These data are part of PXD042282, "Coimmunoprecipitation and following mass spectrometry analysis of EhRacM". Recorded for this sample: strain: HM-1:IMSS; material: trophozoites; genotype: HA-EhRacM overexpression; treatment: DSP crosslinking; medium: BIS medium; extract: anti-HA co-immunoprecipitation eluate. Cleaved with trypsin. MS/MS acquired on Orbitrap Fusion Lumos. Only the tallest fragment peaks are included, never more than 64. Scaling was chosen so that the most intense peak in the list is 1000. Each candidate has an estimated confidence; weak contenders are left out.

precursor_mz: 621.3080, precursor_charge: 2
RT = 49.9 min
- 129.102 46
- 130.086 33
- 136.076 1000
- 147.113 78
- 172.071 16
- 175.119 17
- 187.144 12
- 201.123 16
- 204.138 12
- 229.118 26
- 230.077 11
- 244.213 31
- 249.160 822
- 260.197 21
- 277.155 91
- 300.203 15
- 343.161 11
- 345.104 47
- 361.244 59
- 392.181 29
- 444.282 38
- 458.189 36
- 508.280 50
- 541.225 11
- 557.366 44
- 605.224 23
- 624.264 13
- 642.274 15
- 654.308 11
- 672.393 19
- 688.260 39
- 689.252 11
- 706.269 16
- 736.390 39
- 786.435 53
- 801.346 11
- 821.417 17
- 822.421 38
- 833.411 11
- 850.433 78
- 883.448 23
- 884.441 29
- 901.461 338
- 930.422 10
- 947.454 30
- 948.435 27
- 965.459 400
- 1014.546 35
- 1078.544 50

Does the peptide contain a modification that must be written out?
Yep: oxidation on M7.

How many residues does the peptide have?
10 amino acid residues.

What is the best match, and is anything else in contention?
YIDNDLM[Oxidation]TIK (high)

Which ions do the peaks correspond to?
136.076 Imm-Y; 249.160 a2; 965.459 y8; 901.461 y8-CH4SO; 277.155 b2; 850.433 y7; 147.113 y1; 361.244 y3; 786.435 y7-CH4SO; 508.280 y4; 1078.544 y9; 345.104 int(DND); 129.102 y1-H2O; 557.366 y5-CH4SO; 736.390 y6; 444.282 y4-CH4SO; 458.189 int(IDND); 1014.546 y9-CH4SO; 130.086 y1-NH3; 947.454 y8-H2O; 392.181 b3; 948.435 y8-NH3; 229.118 int(ID); 260.197 y2; 672.393 y6-CH4SO; 201.123 int(ID-CO); 343.161 int(IDN); 230.077 int(DN); 833.411 y7-NH3

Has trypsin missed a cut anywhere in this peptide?
Count: 0.